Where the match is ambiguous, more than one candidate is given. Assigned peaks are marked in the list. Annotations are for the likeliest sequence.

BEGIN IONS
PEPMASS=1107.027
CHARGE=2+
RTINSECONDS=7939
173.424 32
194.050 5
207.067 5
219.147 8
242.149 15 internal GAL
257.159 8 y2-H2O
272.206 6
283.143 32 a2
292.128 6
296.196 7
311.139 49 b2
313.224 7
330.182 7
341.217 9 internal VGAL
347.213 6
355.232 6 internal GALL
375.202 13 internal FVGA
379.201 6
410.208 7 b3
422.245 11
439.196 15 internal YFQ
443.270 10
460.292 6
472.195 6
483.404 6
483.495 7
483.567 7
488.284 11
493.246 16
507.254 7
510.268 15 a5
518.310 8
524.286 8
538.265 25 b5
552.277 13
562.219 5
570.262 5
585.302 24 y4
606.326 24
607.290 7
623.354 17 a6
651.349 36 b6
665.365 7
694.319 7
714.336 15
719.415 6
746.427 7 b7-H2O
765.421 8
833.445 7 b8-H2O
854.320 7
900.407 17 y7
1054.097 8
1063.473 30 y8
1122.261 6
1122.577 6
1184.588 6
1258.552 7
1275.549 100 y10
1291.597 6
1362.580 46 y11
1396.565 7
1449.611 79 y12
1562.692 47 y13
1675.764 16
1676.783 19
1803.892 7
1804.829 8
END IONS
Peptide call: YFVGALLSSPDYGEEYFQK [99%]
Mods: none
Elemental formula: C105H145N21O32
Calculated monoisotopic mass: 2212.0365 Da
Intensity explained: 60%
Bonds covered: 10 of 18
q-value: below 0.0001
Protein match: Extracellular solute-binding protein (WMQ36_00300, A0ABV1CZ31)
Protein's organism: Enterocloster hominis
Measured neutral mass: 2212.039 Da
Residues whose order the peaks leave open: Y1-F2, G4-A5, P10-D11, G13-E15, Y16-K19

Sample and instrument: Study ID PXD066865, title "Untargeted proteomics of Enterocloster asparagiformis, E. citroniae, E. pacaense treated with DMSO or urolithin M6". Experimental condition: material: cell lysate; treatment: vehicle (DMSO); time: 4 h. Enzymatic digestion was performed using trypsin. Tandem mass spectra were obtained on Orbitrap Fusion.